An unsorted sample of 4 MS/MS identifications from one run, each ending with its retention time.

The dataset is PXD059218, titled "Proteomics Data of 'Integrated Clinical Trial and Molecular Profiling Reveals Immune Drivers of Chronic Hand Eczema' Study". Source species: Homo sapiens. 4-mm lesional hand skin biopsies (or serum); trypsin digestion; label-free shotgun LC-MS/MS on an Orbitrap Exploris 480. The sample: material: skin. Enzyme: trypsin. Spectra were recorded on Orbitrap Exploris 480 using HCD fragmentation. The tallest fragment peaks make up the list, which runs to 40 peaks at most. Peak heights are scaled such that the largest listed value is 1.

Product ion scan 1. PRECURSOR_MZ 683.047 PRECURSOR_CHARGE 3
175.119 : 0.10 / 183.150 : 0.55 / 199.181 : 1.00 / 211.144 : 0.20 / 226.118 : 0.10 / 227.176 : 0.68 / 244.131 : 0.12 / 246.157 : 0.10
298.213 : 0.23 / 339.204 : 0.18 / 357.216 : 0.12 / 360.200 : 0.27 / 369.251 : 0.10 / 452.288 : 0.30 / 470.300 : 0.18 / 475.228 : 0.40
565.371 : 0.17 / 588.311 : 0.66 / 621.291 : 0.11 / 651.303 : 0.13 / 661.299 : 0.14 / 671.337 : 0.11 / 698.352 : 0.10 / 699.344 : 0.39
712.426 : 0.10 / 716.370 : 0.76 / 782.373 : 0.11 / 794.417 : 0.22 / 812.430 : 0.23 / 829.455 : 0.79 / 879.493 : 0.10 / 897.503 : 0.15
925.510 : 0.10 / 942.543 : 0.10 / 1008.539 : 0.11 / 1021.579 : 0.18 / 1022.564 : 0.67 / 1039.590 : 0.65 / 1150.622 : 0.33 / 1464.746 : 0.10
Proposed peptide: IIAATIENAQ[-17.0265]PILQIDNAR
Conf.: highly likely
Assigned peaks: 175.119 y1, 183.150 internal PI-CO, 199.181 a2, 211.144 internal PI, 226.118 internal AAT-H2O, 227.176 b2, 244.131 internal AAT, 246.157 y2, 298.213 b3, 357.216 internal IAAT, 360.200 y3, 369.251 b4, 452.288 b5-H2O, 470.300 b5, 475.228 y4, 565.371 b6-H2O, 588.311 y5, 699.344 y6-NH3, 712.426 b7, 716.370 y6, 812.430 y7-NH3, 829.455 y7, 879.493 b9-H2O, 897.503 b9, 925.510 y8-NH3, 942.543 y8, 1008.539 b10, 1021.579 y9-H2O, 1022.564 y9-NH3, 1039.590 y9, 1150.622 y10, 1464.746 y13
tR = 67.0 min

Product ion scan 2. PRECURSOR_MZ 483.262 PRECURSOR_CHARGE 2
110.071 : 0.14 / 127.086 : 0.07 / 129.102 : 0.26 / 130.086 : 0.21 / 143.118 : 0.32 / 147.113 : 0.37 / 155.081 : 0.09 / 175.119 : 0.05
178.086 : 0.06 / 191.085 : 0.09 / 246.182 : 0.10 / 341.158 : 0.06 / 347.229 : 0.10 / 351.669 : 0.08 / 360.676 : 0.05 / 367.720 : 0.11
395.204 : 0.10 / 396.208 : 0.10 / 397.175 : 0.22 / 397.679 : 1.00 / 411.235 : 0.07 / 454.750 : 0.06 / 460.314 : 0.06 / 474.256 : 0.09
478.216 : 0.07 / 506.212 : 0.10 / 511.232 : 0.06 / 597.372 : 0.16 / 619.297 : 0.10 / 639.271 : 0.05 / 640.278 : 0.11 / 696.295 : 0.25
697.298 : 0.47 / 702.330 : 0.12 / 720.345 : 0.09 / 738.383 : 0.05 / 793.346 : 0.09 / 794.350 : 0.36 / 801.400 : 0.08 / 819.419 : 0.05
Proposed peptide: GSSHHITVK
Conf.: almost certain
Assigned peaks: 110.071 Imm-H, 129.102 y1-H2O, 130.086 y1-NH3, 147.113 y1, 246.182 y2, 347.229 y3, 351.669 b7-H2O++, 360.676 b7++, 367.720 y6++, 411.235 y7++, 454.750 y8++, 460.314 y4, 474.256 p-H2O++, 478.216 a5, 506.212 b5, 597.372 y5, 619.297 b6, 702.330 b7-H2O, 720.345 b7, 801.400 b8-H2O, 819.419 b8
tR = 30.5 min

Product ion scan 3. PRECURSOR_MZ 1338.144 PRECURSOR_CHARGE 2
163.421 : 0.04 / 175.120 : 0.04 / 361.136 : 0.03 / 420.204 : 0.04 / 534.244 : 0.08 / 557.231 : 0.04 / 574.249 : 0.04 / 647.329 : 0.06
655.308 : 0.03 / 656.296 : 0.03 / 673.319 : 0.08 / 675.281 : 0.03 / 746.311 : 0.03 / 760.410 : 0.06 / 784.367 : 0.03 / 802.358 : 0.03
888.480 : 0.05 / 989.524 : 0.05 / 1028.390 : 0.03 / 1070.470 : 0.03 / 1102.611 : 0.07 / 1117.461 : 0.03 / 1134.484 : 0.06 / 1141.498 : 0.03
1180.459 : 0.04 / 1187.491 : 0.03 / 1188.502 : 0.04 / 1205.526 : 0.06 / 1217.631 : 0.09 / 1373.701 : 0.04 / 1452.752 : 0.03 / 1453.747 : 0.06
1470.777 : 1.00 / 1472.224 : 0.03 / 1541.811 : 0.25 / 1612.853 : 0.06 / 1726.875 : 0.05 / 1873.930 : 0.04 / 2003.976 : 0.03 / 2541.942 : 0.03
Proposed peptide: STGDVNVEM[+15.9949]NAAPGVDLTQLLNNMR
Conf.: almost certain
Assigned peaks: 175.120 y1, 361.136 b4, 420.204 y3, 534.244 y4, 557.231 b6-NH3, 574.249 b6, 647.329 y5, 655.308 b7-H2O, 656.296 b7-NH3, 673.319 b7, 760.410 y6, 802.358 b8, 888.480 y7, 989.524 y8, 1102.611 y9, 1117.461 b11-NH3, 1134.484 b11, 1187.491 b12-H2O, 1188.502 b12-NH3, 1205.526 b12, 1217.631 y10, 1373.701 y12, 1452.752 y13-H2O, 1453.747 y13-NH3, 1470.777 y13, 1541.811 y14, 1612.853 y15, 1726.875 y16, 1873.930 y17
tR = 83.7 min

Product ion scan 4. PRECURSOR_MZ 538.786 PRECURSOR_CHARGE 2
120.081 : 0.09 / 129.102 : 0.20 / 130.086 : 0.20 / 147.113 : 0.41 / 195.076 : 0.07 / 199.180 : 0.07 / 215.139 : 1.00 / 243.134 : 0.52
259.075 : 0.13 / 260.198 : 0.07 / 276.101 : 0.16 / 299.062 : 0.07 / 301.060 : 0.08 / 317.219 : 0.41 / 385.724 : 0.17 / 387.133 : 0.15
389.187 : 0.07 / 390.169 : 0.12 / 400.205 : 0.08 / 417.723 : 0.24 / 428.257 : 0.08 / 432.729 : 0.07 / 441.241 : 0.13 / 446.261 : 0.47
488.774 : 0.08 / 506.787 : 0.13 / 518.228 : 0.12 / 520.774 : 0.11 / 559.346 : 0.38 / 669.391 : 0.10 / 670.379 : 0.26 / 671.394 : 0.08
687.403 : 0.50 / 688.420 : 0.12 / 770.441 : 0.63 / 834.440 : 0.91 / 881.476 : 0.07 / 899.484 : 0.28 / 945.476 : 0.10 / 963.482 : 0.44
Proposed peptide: LEM[+15.9949]QIEGLK
Conf.: almost certain
Assigned peaks: 129.102 y1-H2O, 130.086 y1-NH3, 147.113 y1, 215.139 a2, 243.134 b2, 260.198 y2, 276.101 internal M[+15.9949]Q, 317.219 y3, 385.724 y7-CH4SO++, 389.187 internal M[+15.9949]QI, 390.169 b3, 417.723 y7++, 446.261 y4, 506.787 p-CH4SO++, 518.228 b4, 559.346 y5, 669.391 y6-H2O, 670.379 y6-NH3, 687.403 y6, 770.441 y7-CH4SO, 834.440 y7, 899.484 y8-CH4SO, 945.476 y8-H2O, 963.482 y8
tR = 54.3 min